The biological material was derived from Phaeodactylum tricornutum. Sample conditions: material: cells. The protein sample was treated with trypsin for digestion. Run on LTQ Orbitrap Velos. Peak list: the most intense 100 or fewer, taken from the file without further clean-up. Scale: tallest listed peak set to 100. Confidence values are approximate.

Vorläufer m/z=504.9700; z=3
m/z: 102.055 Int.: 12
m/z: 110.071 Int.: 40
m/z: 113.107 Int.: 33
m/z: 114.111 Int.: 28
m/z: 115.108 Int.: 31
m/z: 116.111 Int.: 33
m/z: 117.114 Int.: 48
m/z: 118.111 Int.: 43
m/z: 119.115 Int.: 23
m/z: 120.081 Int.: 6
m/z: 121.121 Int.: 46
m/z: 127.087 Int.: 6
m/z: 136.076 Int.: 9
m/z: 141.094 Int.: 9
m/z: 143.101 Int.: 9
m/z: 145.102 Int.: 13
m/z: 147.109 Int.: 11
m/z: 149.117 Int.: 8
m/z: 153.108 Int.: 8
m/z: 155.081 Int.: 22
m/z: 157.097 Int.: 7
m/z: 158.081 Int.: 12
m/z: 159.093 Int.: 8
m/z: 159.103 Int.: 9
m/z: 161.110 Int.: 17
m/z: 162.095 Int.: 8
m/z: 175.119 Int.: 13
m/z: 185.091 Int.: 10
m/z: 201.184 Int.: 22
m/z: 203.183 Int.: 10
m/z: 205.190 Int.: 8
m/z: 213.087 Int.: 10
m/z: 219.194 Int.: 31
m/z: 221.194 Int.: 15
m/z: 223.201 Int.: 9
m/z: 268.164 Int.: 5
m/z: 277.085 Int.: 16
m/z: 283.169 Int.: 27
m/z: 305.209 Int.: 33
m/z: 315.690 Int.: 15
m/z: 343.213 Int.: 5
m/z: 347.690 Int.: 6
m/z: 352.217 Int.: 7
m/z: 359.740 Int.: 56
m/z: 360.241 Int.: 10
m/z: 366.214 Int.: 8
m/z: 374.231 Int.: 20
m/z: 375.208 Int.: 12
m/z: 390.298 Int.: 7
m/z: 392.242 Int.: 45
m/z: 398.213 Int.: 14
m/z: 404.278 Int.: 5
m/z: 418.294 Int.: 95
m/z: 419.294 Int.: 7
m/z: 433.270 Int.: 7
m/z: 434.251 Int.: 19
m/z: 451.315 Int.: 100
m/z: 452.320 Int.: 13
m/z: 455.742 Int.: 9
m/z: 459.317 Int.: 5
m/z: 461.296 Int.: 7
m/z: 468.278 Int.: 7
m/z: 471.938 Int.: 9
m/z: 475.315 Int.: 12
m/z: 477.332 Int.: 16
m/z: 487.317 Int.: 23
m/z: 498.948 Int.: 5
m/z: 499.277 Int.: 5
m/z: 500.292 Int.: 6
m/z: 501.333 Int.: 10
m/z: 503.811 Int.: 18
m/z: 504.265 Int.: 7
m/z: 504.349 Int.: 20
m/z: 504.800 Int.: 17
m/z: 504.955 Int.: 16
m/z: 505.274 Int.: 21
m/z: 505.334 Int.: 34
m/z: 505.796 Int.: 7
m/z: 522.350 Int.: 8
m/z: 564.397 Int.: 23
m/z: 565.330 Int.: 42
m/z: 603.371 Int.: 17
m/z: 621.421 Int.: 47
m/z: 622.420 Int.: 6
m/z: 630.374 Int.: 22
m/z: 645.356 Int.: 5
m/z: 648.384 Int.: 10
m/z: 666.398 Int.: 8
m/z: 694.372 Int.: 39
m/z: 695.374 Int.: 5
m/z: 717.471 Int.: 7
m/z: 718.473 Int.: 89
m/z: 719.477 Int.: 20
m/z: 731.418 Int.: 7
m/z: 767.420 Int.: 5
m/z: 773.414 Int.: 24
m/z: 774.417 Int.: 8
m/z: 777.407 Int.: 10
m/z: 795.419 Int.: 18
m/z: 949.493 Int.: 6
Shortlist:
- [iTRAQ8plex]-LM[Oxidation]ETPGLK[iTRAQ8plex]: very strong, 99%
Modifications: an iTRAQ 8-plex tag on the N-terminus, oxidation on M2 and an iTRAQ 8-plex tag on K8
Elemental formula: C53[13C]14H117N15[15N]2O19S
Error: +2.6 ppm
Matched intensity: 53%
Cleavages seen: 7 of 7
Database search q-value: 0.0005
Order not shown by the fragments: none
Marked peaks:
- Imm-E, 102.06
- tag reporter, 113.11
- tag reporter, 114.11
- tag reporter, 115.11
- tag reporter, 116.11
- tag reporter, 117.11
- tag reporter, 118.11
- tag reporter, 119.12
- tag reporter, 121.12
- internal PGL, 268.16
- whole tag, 305.21
- y_4++, 359.74
- y_4++ isotope, 360.24
- a_1, 390.30
- b_1, 418.29
- b_1 isotope, 419.29
- y_1, 451.32
- y_1 isotope, 452.32
- b_2-CH4SO, 501.33
- y_2, 564.40
- b_2, 565.33
- y_3, 621.42
- y_3 isotope, 622.42
- b_3-CH4SO, 630.37
- b_3, 694.37
- b_3 isotope, 695.37
- y_4, 718.47
- y_4 isotope, 719.48
- b_4-CH4SO, 731.42
- a_4, 767.42
- b_4-H2O, 777.41
- b_4, 795.42
- b_6, 949.49